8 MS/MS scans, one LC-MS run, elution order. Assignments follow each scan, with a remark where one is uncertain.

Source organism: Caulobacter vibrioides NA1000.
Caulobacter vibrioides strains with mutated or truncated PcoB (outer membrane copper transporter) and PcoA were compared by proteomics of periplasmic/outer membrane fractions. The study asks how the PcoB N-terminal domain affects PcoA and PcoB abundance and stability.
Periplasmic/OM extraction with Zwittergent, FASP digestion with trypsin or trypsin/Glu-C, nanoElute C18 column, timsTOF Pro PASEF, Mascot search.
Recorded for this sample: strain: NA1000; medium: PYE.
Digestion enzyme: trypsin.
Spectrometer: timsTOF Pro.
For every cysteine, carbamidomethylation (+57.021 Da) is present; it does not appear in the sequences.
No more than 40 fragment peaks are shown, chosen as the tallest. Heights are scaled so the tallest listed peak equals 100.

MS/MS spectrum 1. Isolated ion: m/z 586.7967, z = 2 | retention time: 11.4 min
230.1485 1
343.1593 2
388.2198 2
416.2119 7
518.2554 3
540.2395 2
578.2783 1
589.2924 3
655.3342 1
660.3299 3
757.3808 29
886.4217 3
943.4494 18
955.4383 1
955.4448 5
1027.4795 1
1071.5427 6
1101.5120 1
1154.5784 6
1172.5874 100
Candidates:
1. TKGEPAAANDAK	very strong
Calculated monoisotopic mass: 1171.5833 Da
Share of listed intensity explained: 94%
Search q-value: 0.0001
Neutral mass: 1171.579 Da
Matched peaks:
* 230.1485 = b_2
* 388.2198 = a_4
* 416.2119 = b_4
* 518.2554 = y_5
* 540.2395 = int PAAAND
* 578.2783 = parent-NH3^2
* 589.2924 = y_6
* 655.3342 = b_7
* 660.3299 = y_7
* 757.3808 = y_8
* 886.4217 = y_9
* 943.4494 = y_10
* 955.4448 = b_10
* 1071.5427 = y_11
* 1172.5874 = parent

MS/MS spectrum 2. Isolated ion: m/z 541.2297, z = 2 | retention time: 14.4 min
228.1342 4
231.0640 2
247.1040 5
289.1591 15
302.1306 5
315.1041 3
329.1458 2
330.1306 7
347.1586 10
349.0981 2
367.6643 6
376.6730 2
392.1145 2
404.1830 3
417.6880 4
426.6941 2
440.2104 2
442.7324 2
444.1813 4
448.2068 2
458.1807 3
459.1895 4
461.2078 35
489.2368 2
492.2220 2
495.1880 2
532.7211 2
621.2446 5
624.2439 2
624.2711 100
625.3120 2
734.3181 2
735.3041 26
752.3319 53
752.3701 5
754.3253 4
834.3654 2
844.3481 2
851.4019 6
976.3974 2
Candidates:
1. DDVQYGDNR	very strong
Calculated monoisotopic mass: 1080.4472 Da
Share of listed intensity explained: 83%
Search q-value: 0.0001
Neutral mass: 1080.445 Da
Matched peaks:
* 228.1342 = int VQ
* 231.0640 = b_2
* 289.1591 = y_2
* 302.1306 = a_3
* 330.1306 = b_3
* 367.6643 = y_6-H2O^2
* 376.6730 = y_6^2
* 404.1830 = y_3
* 417.6880 = y_7-NH3^2
* 444.1813 = y_4-NH3
* 458.1807 = b_4
* 461.2078 = y_4
* 532.7211 = parent-NH3^2
* 621.2446 = b_5
* 624.2711 = y_5
* 734.3181 = y_6-H2O
* 735.3041 = y_6-NH3
* 752.3319 = y_6
* 834.3654 = y_7-NH3
* 851.4019 = y_7

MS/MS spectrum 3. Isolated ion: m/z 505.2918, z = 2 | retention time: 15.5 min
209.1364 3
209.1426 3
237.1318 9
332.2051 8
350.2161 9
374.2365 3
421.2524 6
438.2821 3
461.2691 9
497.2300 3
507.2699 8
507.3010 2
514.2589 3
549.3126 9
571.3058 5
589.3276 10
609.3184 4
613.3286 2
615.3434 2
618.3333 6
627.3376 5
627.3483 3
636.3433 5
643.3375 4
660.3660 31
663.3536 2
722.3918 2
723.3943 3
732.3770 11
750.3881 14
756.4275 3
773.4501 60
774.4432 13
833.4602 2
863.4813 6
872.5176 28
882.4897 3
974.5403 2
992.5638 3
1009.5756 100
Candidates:
1. HVIAQSNIK	very strong
Calculated monoisotopic mass: 1008.5716 Da
Share of listed intensity explained: 83%
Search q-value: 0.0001
Neutral mass: 1008.569 Da
Matched peaks:
* 209.1426 = a_2
* 237.1318 = b_2
* 332.2051 = b_3-H2O
* 350.2161 = b_3
* 374.2365 = y_3
* 421.2524 = b_4
* 461.2691 = y_4
* 549.3126 = b_5
* 589.3276 = y_5
* 618.3333 = b_6-H2O
* 636.3433 = b_6
* 643.3375 = y_6-NH3
* 660.3660 = y_6
* 722.3918 = a_7
* 732.3770 = b_7-H2O
* 750.3881 = b_7
* 756.4275 = y_7-NH3
* 773.4501 = y_7
* 863.4813 = b_8
* 872.5176 = y_8
* 1009.5756 = parent

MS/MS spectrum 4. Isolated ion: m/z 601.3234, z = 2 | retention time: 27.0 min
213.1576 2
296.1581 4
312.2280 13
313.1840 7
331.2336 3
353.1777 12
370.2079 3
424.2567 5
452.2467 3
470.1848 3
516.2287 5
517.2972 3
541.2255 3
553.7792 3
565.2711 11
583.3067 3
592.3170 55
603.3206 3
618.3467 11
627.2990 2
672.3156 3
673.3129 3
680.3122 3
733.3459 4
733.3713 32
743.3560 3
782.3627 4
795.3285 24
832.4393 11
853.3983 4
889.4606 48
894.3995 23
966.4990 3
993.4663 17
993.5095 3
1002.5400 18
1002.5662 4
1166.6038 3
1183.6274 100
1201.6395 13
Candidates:
1. QAIGVDTDALAK	very strong
Calculated monoisotopic mass: 1200.6350 Da
Share of listed intensity explained: 48%
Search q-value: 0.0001
Neutral mass: 1200.632 Da
Matched peaks:
* 296.1581 = b_3-NH3
* 313.1840 = b_3
* 331.2336 = y_3
* 353.1777 = b_4-NH3
* 370.2079 = b_4
* 452.2467 = b_5-NH3
* 517.2972 = y_5
* 592.3170 = parent-H2O^2
* 618.3467 = y_6
* 733.3713 = y_7
* 782.3627 = b_8-H2O
* 832.4393 = y_8
* 853.3983 = b_9-H2O
* 889.4606 = y_9
* 1002.5400 = y_10
* 1201.6395 = parent

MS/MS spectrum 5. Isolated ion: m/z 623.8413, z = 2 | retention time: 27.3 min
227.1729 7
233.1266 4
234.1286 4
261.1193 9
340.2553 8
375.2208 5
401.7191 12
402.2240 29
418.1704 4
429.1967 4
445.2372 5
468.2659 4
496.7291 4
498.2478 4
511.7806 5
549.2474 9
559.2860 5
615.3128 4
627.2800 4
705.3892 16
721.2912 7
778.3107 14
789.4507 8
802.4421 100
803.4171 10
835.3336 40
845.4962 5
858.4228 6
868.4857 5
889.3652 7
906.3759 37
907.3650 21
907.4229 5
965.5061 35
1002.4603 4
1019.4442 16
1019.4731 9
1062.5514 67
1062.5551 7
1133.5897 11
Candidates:
1. LAPYPGTTLGTR	strong
Calculated monoisotopic mass: 1245.6717 Da
Share of listed intensity explained: 33%
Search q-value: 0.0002
Neutral mass: 1245.668 Da
Matched peaks:
* 401.7191 = y_8^2
* 445.2372 = b_4
* 705.3892 = y_7
* 802.4421 = y_8
* 965.5061 = y_9
* 1062.5551 = y_10
* 1133.5897 = y_11

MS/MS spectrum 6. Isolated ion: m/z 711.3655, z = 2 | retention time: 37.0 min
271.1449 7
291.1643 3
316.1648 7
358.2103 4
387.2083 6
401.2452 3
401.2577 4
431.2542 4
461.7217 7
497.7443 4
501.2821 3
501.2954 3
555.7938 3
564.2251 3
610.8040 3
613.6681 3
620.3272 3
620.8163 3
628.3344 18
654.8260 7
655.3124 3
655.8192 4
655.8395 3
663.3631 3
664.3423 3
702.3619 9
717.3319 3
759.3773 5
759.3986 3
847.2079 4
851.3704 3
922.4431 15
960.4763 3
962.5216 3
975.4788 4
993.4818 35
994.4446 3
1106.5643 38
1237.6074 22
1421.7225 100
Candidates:
1. IAMIAYMHSLGSK	very strong
Calculated monoisotopic mass: 1420.7207 Da
Share of listed intensity explained: 77%
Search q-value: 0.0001
Neutral mass: 1420.716 Da
Matched peaks:
* 291.1643 = y_3
* 316.1648 = b_3
* 387.2083 = int AMIA
* 461.7217 = y_8^2
* 610.8040 = y_11-NH3^2
* 628.3344 = y_6
* 654.8260 = y_12^2
* 663.3631 = b_6
* 702.3619 = parent-H2O^2
* 759.3773 = y_7
* 922.4431 = y_8
* 975.4788 = y_9-H2O
* 993.4818 = y_9
* 1106.5643 = y_10
* 1237.6074 = y_11
* 1421.7225 = parent

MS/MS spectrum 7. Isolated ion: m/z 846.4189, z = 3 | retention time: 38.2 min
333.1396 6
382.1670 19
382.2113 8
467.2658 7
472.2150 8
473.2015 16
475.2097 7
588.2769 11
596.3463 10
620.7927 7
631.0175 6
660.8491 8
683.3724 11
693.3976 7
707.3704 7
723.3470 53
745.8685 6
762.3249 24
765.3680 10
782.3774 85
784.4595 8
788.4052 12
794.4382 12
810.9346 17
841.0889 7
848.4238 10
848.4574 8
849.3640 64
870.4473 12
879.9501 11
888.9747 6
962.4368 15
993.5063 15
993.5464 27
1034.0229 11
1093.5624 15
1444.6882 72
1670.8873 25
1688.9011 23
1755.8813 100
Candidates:
1. AQSNAPNVPLTPGVQTISPM(ox)PMDR	weak
2. AQSNAPNVPLTPGVQTISPMPM(ox)DR	weak
The fragments leave the site open.
Neutral mass: 2536.235 Da
Matched peaks for the first candidate:
* 333.1396 = y_5^2
* 472.2150 = b_5
* 762.3249 = y_6
* 782.3774 = b_8
* 849.3640 = y_7
* 962.4368 = y_8
* 1093.5624 = b_11
* 1444.6882 = y_13
* 1670.8873 = b_17-H2O
* 1688.9011 = b_17
* 1755.8813 = y_16

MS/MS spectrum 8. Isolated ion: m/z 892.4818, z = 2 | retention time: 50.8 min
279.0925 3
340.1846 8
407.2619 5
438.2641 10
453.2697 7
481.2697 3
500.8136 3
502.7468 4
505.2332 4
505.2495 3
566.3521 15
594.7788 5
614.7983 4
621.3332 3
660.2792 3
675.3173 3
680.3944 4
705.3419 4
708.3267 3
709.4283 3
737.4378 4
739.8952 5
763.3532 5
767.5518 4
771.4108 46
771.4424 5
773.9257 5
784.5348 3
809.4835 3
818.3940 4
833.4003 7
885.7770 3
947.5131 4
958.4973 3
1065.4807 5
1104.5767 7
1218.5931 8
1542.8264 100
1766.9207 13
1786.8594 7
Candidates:
1. EIPILNGTIQSLSQDR	very strong
Calculated monoisotopic mass: 1782.9476 Da
Share of listed intensity explained: 32%
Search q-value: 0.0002
Neutral mass: 1782.949 Da
Matched peaks:
* 340.1846 = b_3
* 453.2697 = b_4
* 505.2332 = y_4
* 566.3521 = b_5
* 680.3944 = b_6
* 705.3419 = y_6
* 771.4108 = y_14^2
* 833.4003 = y_7
* 1104.5767 = y_10
* 1218.5931 = y_11